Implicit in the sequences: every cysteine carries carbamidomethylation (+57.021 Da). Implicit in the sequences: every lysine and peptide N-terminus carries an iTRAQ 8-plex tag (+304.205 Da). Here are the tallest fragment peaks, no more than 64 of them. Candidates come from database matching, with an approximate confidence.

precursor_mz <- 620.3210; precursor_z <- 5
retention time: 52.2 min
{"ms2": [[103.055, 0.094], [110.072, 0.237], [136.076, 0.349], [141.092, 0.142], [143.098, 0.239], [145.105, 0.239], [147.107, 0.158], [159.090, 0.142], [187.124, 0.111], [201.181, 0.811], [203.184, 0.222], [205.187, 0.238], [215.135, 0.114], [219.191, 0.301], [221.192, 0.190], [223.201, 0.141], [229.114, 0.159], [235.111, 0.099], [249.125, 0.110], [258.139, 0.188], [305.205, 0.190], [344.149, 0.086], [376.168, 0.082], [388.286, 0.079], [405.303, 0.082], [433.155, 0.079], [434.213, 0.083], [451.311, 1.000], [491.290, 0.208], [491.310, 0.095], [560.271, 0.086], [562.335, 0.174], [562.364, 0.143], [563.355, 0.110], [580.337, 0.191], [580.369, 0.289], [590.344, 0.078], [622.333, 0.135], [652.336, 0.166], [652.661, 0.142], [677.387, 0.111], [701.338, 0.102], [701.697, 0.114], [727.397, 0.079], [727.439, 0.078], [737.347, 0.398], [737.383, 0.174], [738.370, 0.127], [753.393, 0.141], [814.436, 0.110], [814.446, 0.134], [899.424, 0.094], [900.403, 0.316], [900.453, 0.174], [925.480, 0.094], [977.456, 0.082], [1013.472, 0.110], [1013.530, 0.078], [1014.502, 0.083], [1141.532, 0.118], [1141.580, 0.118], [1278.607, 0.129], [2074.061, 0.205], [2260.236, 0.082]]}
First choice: WMDYIQHKEDFVGLFEK (99%)
Explained intensity: 41%
Backbone bonds with an ion: 13 of 16
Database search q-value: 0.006
Observed mass: 3096.569 Da
Residues the ladder does not order: K8-D10, V12-G13
Marked peaks: 451.311: y1+; 580.369: y2+; 727.439: y3+; 491.290: b1+; 622.333: b2+; 737.347: b3+; 900.403: b4+; 1013.530: b5+; 1141.580: b6+; 1278.607: b7+; 652.336: b10+++; 701.338: b11+++; 753.393: b13+++; 562.364: y2-H2O+; 563.355: y2-NH3+; 677.387: int(KED); 814.436: int(HKED); 110.072: immonium H; 136.076: immonium Y; 159.090: immonium W; 652.661: b10+++ isotope

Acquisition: Source organism: Arachis hypogaea. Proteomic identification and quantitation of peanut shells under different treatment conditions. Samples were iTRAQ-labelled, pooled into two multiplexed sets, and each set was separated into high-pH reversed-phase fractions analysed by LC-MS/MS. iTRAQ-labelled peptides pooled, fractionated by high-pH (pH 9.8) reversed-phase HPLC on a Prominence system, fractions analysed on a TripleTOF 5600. Conditions of this sample: run type: fraction series; material: shell; extract: high-pH reversed-phase peptide fraction; itraq channels: mixed treatment conditions. The proteins were cleaved with trypsin. Instrument = TripleTOF 5600.